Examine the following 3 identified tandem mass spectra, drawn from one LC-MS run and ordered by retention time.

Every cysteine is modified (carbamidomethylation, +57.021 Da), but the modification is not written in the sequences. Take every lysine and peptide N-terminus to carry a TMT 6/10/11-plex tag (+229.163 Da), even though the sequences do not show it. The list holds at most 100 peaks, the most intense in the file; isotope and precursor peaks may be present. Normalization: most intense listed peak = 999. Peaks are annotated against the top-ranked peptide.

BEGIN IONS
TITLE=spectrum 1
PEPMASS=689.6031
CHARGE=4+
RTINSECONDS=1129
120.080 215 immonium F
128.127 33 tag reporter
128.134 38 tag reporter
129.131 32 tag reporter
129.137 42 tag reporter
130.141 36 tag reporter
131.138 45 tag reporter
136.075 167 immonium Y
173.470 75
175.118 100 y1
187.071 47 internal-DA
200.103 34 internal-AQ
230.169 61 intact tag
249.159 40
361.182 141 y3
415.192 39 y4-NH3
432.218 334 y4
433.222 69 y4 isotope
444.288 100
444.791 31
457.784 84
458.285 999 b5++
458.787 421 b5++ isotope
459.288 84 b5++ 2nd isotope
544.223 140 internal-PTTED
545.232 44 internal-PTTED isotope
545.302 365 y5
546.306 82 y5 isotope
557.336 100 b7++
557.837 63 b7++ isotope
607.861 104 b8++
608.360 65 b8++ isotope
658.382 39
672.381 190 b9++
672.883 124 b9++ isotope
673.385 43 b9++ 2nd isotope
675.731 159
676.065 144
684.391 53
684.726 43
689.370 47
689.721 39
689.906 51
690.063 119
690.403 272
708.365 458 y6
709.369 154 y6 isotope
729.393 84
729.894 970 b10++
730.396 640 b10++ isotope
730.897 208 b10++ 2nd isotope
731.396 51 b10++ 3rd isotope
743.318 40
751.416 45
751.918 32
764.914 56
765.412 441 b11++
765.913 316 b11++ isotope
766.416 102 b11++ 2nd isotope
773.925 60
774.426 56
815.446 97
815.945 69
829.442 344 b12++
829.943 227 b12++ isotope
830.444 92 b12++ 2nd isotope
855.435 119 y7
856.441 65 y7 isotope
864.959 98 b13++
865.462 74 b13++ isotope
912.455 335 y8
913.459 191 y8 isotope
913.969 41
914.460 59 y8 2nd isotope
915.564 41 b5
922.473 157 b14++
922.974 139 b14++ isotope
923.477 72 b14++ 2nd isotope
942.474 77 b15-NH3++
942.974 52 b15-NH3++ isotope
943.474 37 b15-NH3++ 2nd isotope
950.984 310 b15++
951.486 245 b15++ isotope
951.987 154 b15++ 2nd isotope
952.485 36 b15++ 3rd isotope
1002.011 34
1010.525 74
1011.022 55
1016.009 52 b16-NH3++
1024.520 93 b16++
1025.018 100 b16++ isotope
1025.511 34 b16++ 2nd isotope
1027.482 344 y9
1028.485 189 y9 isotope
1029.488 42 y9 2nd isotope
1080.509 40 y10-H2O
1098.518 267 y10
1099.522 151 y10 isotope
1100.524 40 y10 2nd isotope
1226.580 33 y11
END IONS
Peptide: SSGPKPTTEDAQAN(+0.98)GFYIAGER
Confidence in the match: high, 99%
Other possibilities: none close
Matched intensity: 85% | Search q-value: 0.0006 | Order taken from the database: S1-K5, P6-T7, G20-E21

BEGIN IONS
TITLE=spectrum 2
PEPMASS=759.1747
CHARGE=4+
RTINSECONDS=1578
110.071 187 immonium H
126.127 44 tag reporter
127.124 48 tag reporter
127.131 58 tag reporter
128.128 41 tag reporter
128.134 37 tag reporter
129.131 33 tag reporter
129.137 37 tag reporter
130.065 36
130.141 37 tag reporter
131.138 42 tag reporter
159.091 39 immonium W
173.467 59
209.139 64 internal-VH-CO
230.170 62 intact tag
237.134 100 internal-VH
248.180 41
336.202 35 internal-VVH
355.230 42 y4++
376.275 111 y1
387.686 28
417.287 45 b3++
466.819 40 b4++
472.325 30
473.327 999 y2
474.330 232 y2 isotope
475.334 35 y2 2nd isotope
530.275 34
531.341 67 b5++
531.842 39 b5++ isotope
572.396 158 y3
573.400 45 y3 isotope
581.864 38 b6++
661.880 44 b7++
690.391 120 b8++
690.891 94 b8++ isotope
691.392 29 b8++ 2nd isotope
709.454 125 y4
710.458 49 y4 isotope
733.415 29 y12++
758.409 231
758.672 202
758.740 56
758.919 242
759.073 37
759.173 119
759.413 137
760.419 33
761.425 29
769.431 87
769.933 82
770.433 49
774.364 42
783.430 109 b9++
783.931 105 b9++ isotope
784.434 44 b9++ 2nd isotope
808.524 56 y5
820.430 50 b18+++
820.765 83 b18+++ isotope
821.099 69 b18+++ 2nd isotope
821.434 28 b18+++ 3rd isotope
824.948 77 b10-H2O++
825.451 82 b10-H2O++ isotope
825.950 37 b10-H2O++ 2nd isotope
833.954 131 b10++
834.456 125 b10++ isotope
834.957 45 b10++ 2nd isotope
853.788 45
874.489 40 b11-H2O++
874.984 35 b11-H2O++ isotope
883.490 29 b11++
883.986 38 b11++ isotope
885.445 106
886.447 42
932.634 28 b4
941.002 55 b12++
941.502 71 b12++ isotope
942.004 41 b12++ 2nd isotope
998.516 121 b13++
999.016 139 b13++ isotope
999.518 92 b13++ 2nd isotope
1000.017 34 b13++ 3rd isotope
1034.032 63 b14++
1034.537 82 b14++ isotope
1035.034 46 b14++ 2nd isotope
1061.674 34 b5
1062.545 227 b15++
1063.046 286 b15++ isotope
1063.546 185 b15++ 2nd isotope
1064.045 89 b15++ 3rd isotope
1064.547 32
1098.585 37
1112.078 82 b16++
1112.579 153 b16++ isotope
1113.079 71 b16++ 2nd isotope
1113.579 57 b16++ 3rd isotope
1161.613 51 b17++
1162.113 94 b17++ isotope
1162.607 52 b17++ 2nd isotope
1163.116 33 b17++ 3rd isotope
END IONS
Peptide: KFVVETCGWTVDDAGVVHVPK picked at isotope +3
Confidence in the match: high, 99%
Other possibilities: none close
Matched intensity: 78% | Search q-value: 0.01 | Order taken from the database: K1-V3

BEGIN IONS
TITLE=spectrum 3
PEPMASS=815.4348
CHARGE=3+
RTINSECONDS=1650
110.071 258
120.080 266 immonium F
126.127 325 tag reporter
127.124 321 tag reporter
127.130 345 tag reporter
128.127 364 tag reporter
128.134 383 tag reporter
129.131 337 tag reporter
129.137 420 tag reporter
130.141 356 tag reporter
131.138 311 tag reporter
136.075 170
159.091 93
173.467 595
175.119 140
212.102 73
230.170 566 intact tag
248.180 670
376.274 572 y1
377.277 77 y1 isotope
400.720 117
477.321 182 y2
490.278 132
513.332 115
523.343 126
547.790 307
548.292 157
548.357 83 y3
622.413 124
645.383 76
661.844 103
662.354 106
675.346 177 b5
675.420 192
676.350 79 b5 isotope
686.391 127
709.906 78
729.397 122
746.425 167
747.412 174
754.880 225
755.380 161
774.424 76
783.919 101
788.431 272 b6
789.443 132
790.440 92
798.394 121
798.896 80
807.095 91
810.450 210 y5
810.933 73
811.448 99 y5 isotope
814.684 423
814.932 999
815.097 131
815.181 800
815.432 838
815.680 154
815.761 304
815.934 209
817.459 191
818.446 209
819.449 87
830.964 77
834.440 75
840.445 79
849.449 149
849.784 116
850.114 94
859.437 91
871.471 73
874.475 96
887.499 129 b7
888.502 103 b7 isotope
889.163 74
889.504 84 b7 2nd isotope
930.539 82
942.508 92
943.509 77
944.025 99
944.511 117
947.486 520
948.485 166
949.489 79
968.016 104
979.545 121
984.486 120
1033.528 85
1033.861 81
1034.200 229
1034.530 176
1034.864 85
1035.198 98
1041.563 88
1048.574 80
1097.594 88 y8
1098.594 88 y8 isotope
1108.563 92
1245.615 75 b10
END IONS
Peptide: SGSVDIVNDEVTSVDFATK picked at isotope +3
Confidence in the match: high, 99%
Other possibilities: none close
Matched intensity: 32% | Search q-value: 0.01 | Order taken from the database: S1-D5, N8-E10, T12-V14, D15-F16

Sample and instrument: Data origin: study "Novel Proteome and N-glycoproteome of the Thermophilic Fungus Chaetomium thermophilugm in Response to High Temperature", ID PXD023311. This one is from Thermochaetoides thermophila. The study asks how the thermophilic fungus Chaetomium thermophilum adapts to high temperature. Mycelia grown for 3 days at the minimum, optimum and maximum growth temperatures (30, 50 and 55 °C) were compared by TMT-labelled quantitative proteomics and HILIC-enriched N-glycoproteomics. The sample: strain: CGMCC 3.17990; material: mycelium; medium: CCM medium; time: 3 days growth; temperature: 30, 50 and 55 °C mixed in one TMT set; fraction: 10. Digested with trypsin. The peptide ions were fragmented by HCD; the mass spectrometer was Q Exactive Plus.